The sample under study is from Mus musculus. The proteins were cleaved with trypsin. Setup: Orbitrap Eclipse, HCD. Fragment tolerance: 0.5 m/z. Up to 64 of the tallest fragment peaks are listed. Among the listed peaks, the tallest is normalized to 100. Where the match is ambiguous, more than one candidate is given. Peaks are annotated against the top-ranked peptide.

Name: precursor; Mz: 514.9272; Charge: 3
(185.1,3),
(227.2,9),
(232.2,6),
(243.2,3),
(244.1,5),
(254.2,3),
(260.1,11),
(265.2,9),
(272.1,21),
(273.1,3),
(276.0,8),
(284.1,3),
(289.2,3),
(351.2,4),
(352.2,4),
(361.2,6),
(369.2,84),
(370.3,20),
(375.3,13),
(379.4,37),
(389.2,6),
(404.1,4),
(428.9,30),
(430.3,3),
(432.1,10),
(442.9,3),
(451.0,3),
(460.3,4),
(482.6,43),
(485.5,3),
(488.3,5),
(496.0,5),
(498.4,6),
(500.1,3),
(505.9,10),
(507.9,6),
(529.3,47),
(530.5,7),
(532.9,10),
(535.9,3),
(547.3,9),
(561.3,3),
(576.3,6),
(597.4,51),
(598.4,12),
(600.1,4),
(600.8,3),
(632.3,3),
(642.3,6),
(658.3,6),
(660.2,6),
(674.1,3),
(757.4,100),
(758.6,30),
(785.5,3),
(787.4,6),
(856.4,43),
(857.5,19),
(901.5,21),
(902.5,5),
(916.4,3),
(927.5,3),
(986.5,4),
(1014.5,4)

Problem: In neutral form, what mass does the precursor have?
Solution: By the relation M = (m/z − 1.00728) × 3, M is 1541.760 Da.

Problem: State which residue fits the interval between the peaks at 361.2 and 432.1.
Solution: Difference 70.9, in line with alanine (A) (residue mass 71.0).

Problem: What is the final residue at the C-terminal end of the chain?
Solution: The residue is arginine (R).

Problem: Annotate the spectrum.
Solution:
| m/z | ion |
|---|---|
| 232.2 | y2 |
| 361.2 | y3 |
| 432.1 | y4 |
| 529.3 | y5 |
| 265.2 | y5^2 |
| 642.3 | y6 |
| 498.4 | b4 |
| 658.3 | b5 |
| 787.4 | b6 |
| 901.5 | b7 |
| 1014.5 | b8 |
| 507.9 | b8^2 |
| 547.3 | b9-H2O^2 |
| 530.5 | y5+i |
| 902.5 | b7+i |

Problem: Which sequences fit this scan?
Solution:
1. VRELC(cam)ENLPAEGR (confidence 0.99)

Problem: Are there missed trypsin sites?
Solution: 1, located after R2.

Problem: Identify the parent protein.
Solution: Serine/threonine-protein phosphatase 2A 65 kDa regulatory subunit A beta isoform (Ppp2r1b, Q7TNP2), residues 318 to 330.

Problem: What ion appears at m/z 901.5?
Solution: The ion b7 gives the peak at m/z 901.5; it corresponds to the first 7 residues (VRELCEN), charge 1+.

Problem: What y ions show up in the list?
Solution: y2, y3, y4, y5 and y6.